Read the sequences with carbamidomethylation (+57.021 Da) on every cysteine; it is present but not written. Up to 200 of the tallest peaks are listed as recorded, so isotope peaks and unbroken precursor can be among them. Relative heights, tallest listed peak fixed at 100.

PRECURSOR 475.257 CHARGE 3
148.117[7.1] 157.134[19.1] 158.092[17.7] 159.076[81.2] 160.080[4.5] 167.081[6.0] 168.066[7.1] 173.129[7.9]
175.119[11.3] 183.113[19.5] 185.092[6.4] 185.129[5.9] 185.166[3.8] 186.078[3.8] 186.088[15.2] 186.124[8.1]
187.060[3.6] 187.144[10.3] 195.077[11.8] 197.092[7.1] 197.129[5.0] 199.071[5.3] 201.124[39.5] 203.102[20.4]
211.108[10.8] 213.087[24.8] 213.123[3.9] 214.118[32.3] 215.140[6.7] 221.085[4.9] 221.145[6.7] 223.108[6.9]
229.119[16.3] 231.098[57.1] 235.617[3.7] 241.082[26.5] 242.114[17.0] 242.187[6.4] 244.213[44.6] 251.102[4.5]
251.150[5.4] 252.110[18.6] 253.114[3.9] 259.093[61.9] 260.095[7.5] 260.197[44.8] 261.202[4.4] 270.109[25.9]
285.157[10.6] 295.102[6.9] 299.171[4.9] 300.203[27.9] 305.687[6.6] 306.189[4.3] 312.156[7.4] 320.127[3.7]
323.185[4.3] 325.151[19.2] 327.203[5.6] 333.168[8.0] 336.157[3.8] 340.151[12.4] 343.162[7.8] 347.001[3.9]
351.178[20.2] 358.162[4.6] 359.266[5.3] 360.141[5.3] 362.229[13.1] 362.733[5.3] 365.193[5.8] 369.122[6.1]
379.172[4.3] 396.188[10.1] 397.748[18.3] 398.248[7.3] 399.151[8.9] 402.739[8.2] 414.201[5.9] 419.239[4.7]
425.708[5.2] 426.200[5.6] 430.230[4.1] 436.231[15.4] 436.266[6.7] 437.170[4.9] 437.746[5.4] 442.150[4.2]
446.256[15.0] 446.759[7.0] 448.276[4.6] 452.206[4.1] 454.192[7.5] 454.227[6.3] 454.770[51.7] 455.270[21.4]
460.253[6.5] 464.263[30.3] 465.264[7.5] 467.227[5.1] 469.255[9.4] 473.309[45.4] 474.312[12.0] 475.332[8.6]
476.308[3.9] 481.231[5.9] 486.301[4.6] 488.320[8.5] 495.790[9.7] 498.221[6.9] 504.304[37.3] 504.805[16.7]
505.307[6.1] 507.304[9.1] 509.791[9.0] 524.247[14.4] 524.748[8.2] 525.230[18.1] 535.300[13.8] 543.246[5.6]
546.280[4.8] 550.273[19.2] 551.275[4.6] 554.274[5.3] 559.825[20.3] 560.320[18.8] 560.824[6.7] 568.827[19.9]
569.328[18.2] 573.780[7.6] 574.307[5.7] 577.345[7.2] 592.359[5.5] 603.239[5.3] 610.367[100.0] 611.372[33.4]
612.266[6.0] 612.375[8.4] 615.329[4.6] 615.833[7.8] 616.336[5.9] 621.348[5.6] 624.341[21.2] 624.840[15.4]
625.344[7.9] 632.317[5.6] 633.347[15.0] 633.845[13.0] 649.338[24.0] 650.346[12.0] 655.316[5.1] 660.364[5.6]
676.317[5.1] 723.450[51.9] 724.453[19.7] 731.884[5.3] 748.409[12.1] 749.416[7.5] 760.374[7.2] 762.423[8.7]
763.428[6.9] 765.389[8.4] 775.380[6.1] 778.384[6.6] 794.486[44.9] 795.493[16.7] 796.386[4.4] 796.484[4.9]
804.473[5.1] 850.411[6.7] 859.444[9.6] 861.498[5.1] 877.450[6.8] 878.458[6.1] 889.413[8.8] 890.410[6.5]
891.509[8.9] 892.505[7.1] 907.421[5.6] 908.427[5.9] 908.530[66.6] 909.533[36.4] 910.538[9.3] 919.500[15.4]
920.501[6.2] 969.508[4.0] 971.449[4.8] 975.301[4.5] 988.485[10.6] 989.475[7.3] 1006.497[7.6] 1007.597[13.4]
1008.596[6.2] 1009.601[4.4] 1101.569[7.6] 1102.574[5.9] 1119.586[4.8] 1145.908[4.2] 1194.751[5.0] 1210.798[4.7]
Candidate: GTEEVNALHNVLK (prob. 0.99)
PTMs: none
Chemical formula: C61H102N18O21
Calculated monoisotopic mass: 1422.7467 Da
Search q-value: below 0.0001
Organism: Entamoeba histolytica
Neutral mass: 1422.749 Da
Order taken from the database: G1-T2, L12-K13
Fragment matches:
internal AL-CO 157.134
internal NA-CO 158.092
b2 159.076
b2 isotope 160.080
internal AL 185.129
internal NA 186.088
internal VN-CO 186.124
internal EV-CO 201.124
internal TE-CO 203.102
internal EV-H2O 211.108
internal TE-H2O 213.087
internal VN 214.118
internal EV 229.119
internal TE 231.098
internal EE-H2O 241.082
y2-H2O 242.187
internal LH 251.150
internal HN 252.110
internal HN isotope 253.114
internal EE 259.093
internal EE isotope 260.095
y2 260.197
y2 isotope 261.202
b3-H2O 270.109
internal VNA 285.157
internal NAL 299.171
y5(2+) 305.687
y5(2+) isotope 306.189
internal EVN-H2O 325.151
internal NVL 327.203
internal EEV-H2O 340.151
internal EVN 343.162
internal HNV 351.178
internal EEV 358.162
y3 359.266
internal TEE 360.141
y6(2+) 362.229
y6(2+) isotope 362.733
internal LHN 365.193
y7(2+) 397.748
y7(2+) isotope 398.248
b4-H2O 399.151
internal EVNA 414.201
internal NALH 436.231
y8-NH3(2+) 446.256
y8-NH3(2+) isotope 446.759
y8(2+) 454.770
y8(2+) isotope 455.270
internal LHNV 464.263
internal LHNV isotope 465.264
b9-H2O(2+) 467.227
p-H2O(3+) 469.255
y4 473.309
y4 isotope 474.312
y9-NH3(2+) 495.790
b5-H2O 498.221
y9(2+) 504.304
y9(2+) isotope 504.805
y9(2+) 2nd isotope 505.307
b10-H2O(2+) 524.247
b10-H2O(2+) isotope 524.748
y10-H2O(2+) 559.825
y10(2+) 568.827
y10(2+) isotope 569.328
b11-H2O(2+) 573.780
y5 610.367
y5 isotope 611.372
b6-H2O 612.266
y5 2nd isotope 612.375
y11-H2O(2+) 624.341
y11-H2O(2+) isotope 624.840
y11-H2O(2+) 2nd isotope 625.344
y11(2+) 633.347
y11(2+) isotope 633.845
y6 723.450
y6 isotope 724.453
y7 794.486
y7 isotope 795.493
b8-H2O 796.386
y8-NH3 891.509
y8-NH3 isotope 892.505
y8 908.530
y8 isotope 909.533
y8 2nd isotope 910.538
y9 1007.597
y9 isotope 1008.596
y9 2nd isotope 1009.601

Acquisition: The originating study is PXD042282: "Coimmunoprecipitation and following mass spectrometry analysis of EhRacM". The biological material was derived from Entamoeba histolytica HM-1:IMSS. The sample: strain: HM-1:IMSS; material: trophozoites; genotype: HA-EhRacM overexpression; treatment: DSP crosslinking; medium: BIS medium; extract: anti-HA co-immunoprecipitation eluate. The digest was prepared with trypsin. Instrument of acquisition: Orbitrap Fusion Lumos.